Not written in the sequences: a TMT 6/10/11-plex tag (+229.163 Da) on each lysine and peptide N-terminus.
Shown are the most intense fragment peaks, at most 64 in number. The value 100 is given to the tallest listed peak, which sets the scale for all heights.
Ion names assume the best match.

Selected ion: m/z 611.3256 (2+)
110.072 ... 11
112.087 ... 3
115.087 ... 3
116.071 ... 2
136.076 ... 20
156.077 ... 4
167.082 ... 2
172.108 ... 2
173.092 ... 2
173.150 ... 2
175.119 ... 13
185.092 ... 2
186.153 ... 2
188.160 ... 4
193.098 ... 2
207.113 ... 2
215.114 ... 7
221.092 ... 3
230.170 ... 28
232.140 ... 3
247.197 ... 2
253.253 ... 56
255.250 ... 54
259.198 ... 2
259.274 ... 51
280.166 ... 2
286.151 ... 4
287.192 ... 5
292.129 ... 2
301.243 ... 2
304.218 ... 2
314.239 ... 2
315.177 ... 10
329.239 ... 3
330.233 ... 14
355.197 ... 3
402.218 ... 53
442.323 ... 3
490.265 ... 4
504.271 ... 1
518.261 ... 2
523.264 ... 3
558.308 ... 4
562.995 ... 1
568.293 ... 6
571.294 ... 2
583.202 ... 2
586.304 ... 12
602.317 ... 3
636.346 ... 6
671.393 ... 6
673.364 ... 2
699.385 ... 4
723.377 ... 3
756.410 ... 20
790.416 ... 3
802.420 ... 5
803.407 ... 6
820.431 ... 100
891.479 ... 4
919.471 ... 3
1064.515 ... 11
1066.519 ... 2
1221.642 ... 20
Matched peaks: 175.119 -> y1 +R, 232.140 -> y2 +G, 523.264 -> y5 +GYA, 636.346 -> y6 +L, 723.377 -> y7 +S, 820.431 -> y8 +P, 287.192 -> b1 +G, 402.218 -> b2 +D, 586.304 -> b4 +PS, 699.385 -> b5 +L, 756.410 -> b6 +G, 919.471 -> b7 +Y, 215.114 -> y2-NH3, 286.151 -> y3-NH3, 802.420 -> y8-H2O, 803.407 -> y8-NH3, 568.293 -> b4-H2O, 259.198 -> a1, 558.308 -> a4, 671.393 -> a5, 891.479 -> a7, 602.317 -> precursor-H2O++, 1221.642 -> precursor, 167.082 -> PS-H2O internal, 185.092 -> PS internal, 193.098 -> GY-CO internal, 221.092 -> GY internal, 292.129 -> GYA internal, 355.197 -> PSLG internal, 518.261 -> PSLGY internal, 112.087 -> R-NH3 immonium, 136.076 -> Y immonium, 230.170 -> cleaved tag
Match: GDPSLGYAGR
Match confidence: 0.99
Not ruled out: nothing close
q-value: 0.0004
Taxon: Pisum sativum

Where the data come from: The sample analysed here came from Lathyrus oleraceus subsp. oleraceus. Recorded for this sample: material: seed protein isolate. The enzyme used for digestion was trypsin. The instrument used was Q Exactive.